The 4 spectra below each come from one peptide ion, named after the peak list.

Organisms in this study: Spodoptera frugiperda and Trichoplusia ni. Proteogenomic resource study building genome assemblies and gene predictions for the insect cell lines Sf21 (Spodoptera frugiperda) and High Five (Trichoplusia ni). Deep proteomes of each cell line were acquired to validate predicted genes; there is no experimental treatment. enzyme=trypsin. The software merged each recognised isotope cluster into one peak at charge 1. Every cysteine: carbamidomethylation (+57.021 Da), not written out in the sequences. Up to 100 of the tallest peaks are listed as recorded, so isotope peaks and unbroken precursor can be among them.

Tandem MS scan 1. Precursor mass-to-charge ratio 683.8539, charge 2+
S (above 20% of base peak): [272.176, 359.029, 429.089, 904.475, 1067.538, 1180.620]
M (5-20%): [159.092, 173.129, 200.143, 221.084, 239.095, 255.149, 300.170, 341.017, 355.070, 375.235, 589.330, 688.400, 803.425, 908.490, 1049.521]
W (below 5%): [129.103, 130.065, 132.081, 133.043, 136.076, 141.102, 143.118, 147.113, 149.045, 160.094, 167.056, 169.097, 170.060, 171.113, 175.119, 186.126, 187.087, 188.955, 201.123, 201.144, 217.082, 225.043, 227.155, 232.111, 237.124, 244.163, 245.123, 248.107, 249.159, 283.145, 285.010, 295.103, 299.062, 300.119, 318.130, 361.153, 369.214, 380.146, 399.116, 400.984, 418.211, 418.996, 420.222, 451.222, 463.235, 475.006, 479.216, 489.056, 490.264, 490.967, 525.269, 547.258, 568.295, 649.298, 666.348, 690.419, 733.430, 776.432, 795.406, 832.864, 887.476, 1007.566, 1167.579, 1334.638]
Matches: {"WLYTDVVDLSR": 0.99}
Error: +0.3 ppm
Share of listed intensity explained: 61%
Peaks accounted for: {"1067.538": "y9", "272.176": "a2", "904.475": "y8", "1180.620": "y10", "803.425": "y7", "688.400": "y6", "300.170": "b2", "159.092": "W immonium", "375.235": "y3", "589.330": "y5", "1049.521": "y9-H2O", "173.129": "internal LS-CO", "136.076": "Y immonium", "490.264": "y4", "175.119": "y1", "201.123": "internal LS", "380.146": "internal YTD", "479.216": "internal YTDV", "463.235": "b3", "160.094": "W immonium 13C", "525.269": "y9-H2O²⁺", "245.123": "y2-NH3", "217.082": "internal TD"}

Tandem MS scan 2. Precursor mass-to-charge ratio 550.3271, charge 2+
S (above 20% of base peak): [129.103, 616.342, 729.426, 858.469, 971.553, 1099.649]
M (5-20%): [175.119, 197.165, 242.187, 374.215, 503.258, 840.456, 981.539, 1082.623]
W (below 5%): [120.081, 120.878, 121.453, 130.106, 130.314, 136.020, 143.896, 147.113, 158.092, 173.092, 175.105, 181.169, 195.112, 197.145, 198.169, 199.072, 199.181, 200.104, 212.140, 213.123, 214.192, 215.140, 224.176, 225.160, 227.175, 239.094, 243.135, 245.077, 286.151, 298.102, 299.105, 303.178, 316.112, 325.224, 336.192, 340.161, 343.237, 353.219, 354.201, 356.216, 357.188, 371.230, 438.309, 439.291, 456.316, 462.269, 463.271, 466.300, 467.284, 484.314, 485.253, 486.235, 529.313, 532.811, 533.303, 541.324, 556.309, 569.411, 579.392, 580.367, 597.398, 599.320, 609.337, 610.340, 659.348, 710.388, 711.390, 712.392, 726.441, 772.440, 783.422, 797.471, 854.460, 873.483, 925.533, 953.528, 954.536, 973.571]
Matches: {"KLELLEAQR": 0.99}
Error: -0.1 ppm
Share of listed intensity explained: 82%
Peaks accounted for: {"1099.649": "prec", "858.469": "y7", "971.553": "y8", "729.426": "y6", "616.342": "y5", "503.258": "y4", "374.215": "y3", "840.456": "y7-H2O", "242.187": "b2", "175.119": "y1", "371.230": "b3", "353.219": "b3-H2O", "484.314": "b4", "225.160": "b2-NH3", "224.176": "b2-H2O", "243.135": "internal LE", "597.398": "b5", "541.324": "prec-H2O²⁺", "354.201": "b3-NH3", "456.316": "a4", "356.216": "internal LEL", "215.140": "internal LE-CO", "214.192": "a2", "726.441": "b6", "303.178": "y2", "357.188": "y3-NH3", "286.151": "y2-NH3", "925.533": "b8", "467.284": "b4-NH3", "463.271": "b8²⁺", "199.181": "internal LL-CO", "797.471": "b7", "486.235": "y4-NH3", "599.320": "y5-NH3", "227.175": "internal LL", "158.092": "y1-NH3", "466.300": "b4-H2O", "580.367": "b5-NH3", "343.237": "a3", "200.104": "internal AQ", "579.392": "b5-H2O"}

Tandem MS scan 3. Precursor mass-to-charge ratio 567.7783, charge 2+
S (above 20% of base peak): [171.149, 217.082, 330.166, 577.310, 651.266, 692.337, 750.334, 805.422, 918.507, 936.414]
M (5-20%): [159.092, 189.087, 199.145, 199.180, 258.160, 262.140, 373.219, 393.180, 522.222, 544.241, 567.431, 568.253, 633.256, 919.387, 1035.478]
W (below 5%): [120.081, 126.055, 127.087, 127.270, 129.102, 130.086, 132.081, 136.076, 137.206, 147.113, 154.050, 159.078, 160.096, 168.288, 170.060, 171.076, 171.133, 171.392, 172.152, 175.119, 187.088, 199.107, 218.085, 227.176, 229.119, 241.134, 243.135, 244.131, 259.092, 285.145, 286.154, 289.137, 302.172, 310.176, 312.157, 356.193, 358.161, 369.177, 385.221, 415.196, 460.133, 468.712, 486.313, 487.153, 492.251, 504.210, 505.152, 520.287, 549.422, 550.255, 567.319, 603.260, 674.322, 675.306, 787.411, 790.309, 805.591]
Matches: {"VVWVEEMDK": 0.99}
Error: -0.6 ppm
Share of listed intensity explained: 39%
Peaks accounted for: {"936.414": "y7", "171.149": "a2", "651.266": "y5", "750.334": "y6", "159.092": "W immonium", "199.145": "b2", "919.387": "y7-NH3", "393.180": "y3", "1035.478": "y8", "522.222": "y4", "633.256": "y5-H2O", "262.140": "y2", "544.241": "internal WVEE", "147.113": "y1", "358.161": "internal VEE", "129.102": "y1-H2O", "172.152": "a2 13C", "415.196": "internal WVE", "504.210": "y4-H2O", "385.221": "b3", "468.712": "y7²⁺", "160.096": "W immonium 13C", "244.131": "y2-H2O", "130.086": "y1-NH3"}

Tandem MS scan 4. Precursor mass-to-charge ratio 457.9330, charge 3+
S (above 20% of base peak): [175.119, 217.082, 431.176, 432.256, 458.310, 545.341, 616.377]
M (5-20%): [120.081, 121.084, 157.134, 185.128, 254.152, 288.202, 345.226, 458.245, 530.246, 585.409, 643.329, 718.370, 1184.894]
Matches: {"TEEAVLIALSGLR": 0.99}
Error: +0.2 ppm
Share of listed intensity explained: 72%
Peaks accounted for: {"616.377": "y6", "432.256": "y4", "545.341": "y5", "175.119": "y1", "431.176": "b4", "530.246": "b5", "288.202": "y2", "643.329": "b6", "345.226": "y3", "157.134": "internal IA-CO", "185.128": "internal IA"}